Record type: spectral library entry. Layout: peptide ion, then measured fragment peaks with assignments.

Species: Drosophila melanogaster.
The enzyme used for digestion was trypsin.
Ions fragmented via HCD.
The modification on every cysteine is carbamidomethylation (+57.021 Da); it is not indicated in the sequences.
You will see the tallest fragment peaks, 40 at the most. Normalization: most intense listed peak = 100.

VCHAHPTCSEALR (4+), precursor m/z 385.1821
102.056 21 imm E
110.072 13 imm H
116.017 6
116.071 5
117.103 9
129.103 7
130.050 10
133.044 11 imm C(cam)
143.119 85
157.134 9
158.093 10 y1-NH3
171.113 30
175.120 55 y1
186.088 11
199.072 6
199.109 6
209.104 6
209.931 14
260.107 10 b2
271.177 8 y2-NH3
288.204 37 y2
328.153 9
343.210 34
346.164 5 int. HAH
359.241 76 y3
367.702 7
393.181 9 b7-H2O++
397.167 7 b3
402.186 8 b7++
414.247 47
468.204 8 b4
470.274 25 y4-H2O
471.208 7
488.285 10 y4
506.195 8 int. CHAH
542.307 12
577.269 11 a5
582.302 10
599.328 100
605.264 21 b5
Assignment confidence: 0.99

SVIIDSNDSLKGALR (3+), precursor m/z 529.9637
101.072 15
104.054 23
120.081 21
129.103 23
133.061 69
136.076 13
143.119 11
147.113 13
159.113 100 a2
175.120 19 y1
185.166 32 int. VI-CO
187.072 19
187.108 42 b2
199.181 42 int. II-CO
201.124 13 int. SL
204.099 23
210.703 24
213.161 17 int. VI
227.176 11 int. II
229.119 20 int. ID
251.151 11
284.198 11
286.141 20
299.172 12
300.193 16 b3
371.230 11
415.183 13
416.263 31 y4
514.252 17
536.361 10
544.357 18 y5
588.306 43 y11++
627.336 15
644.849 29 y12++
657.440 12 y6
701.393 14 y13++
744.477 20 y7
859.504 12 y8
1060.578 15 y10
1175.605 26 y11
Assignment confidence: 0.99

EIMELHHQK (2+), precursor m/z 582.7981
102.056 24 a1
104.054 25 imm M
110.072 29 imm H
129.103 47 y1-H2O
130.087 40 y1-NH3
136.076 33
147.113 51 y1
197.129 20
209.507 34
209.519 11
215.140 100 a2
240.135 11
243.135 28 b2
247.109 42
258.146 33 y2-NH3
261.091 22 int. ME
265.119 81
267.110 11
275.103 12
275.126 11 int. HH
276.156 12
303.399 12
356.165 13 b3-H2O
389.241 14
412.232 37 y3
461.733 15 y7++
483.185 13
518.284 13
549.292 26 y4
573.261 24
596.270 10
628.238 14
655.343 28
662.375 22 y5
757.282 25
784.386 12
791.419 25 y6
870.367 15
871.426 42
922.460 46 y7
Assignment confidence: 0.99